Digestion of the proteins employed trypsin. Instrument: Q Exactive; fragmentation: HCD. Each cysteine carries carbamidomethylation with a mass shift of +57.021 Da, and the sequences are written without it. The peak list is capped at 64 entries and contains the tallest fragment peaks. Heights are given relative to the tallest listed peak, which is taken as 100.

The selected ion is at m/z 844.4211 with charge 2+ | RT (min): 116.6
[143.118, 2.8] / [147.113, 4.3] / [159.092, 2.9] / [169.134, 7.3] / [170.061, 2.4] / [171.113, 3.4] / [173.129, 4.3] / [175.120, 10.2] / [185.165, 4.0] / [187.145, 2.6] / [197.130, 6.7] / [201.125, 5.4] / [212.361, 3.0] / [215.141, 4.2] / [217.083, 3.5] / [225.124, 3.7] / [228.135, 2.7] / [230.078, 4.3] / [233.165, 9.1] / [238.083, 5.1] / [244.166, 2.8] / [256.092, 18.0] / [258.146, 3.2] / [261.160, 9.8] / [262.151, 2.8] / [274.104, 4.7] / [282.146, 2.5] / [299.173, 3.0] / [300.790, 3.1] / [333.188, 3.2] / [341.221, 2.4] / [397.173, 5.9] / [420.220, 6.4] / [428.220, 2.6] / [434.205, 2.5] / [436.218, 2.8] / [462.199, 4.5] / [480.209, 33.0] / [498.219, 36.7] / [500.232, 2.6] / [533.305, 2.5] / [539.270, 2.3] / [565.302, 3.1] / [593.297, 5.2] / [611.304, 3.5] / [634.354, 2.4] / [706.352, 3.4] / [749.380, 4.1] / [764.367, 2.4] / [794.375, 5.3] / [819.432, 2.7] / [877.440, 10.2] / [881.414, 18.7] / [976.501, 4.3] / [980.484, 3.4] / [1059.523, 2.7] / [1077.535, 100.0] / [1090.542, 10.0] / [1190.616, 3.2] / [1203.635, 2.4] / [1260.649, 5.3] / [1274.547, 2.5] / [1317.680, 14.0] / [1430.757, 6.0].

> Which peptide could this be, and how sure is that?
[Gln->pyro-Glu]-QIGDTLPVSCTISASR
Reliability: very high, 99%

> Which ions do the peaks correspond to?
{"int(IG-CO)": 143.118, "int(IG)": 171.113, "int(IS-CO)": 173.129, "y1": 175.120, "int(TL-CO)": 187.145, "a2": 197.130, "int(IS)": 201.125, "int(TL)": 215.141, "int(DT)": 217.083, "b2": 225.124, "int(GDT-H2O)": 256.092, "y2": 262.151, "int(GDT)": 274.104, "b3": 282.146, "y3": 333.188, "b4": 397.173, "y4": 420.220, "int(SCTI)": 462.199, "b5-H2O": 480.209, "b5": 498.219, "y5": 533.305, "y10^2": 539.270, "b6-H2O": 593.297, "b6": 611.304, "y6": 634.354, "y7": 794.375, "b9-NH3": 877.440, "y8": 881.414, "y9": 980.484, "y10-H2O": 1059.523, "y10": 1077.535, "y11": 1190.616}

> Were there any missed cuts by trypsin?
Zero.

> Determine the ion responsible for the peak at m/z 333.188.
m/z 333.188 = y3; the last 3 residues (ASR), charge 1+.

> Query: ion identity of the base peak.
At m/z 1077.535 the ion is y10, which denotes the last 10 residues (PVSCTISASR), charge 1+.